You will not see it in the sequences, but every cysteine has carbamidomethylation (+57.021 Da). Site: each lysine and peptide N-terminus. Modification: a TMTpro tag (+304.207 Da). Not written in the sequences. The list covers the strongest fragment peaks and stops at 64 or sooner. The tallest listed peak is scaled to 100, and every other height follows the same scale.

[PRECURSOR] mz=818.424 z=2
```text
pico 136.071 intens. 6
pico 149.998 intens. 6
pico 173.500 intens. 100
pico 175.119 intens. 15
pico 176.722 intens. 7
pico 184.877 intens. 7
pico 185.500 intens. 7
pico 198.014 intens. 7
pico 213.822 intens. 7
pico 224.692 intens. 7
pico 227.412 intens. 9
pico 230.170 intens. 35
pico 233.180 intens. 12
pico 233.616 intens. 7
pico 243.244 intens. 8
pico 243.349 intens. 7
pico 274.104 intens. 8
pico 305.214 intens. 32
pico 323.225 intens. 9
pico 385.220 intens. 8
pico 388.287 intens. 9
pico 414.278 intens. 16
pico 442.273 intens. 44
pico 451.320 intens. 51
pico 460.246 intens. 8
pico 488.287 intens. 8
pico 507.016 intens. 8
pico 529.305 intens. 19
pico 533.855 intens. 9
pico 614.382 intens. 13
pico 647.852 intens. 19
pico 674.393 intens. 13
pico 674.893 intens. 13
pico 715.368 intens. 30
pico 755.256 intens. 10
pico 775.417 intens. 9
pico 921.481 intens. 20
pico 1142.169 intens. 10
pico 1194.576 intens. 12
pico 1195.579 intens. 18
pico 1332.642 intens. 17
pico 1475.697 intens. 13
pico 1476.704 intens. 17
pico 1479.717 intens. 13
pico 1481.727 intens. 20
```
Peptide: HSADFCYK
Confidence in the match: 0.98
Formula: C61[13C]14H112N14[15N]4O20S
Monoisotopic mass: 1634.8372 Da
Cleavages seen: 5 of 7
Precursor neutral mass: 1634.833 Da
Residues the ladder does not order: A3-D4, F5-C6
Fragment assignments: 451.320 (y1), 614.382 (y2), 921.481 (y4), 1194.576 (y7), 442.273 (b1), 529.305 (b2), 715.368 (b4), 414.278 (a1), 274.104 (SAD internal), 305.214 (intact tag)

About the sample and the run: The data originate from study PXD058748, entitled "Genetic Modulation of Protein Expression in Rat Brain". In terms of species, the sample is from Rattus norvegicus. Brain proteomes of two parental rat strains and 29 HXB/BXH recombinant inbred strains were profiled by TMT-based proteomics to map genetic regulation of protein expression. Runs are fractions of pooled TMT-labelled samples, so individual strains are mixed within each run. Whole brain lysed in urea, Lys-C and trypsin digestion, 11-plex or 16-plex TMT labelling, offline basic reversed-phase fractionation, acidic LC-MS/MS on Orbitrap Fusion. The enzyme used for digestion was trypsin. Fragment spectra were generated by HCD and measured on Orbitrap Fusion.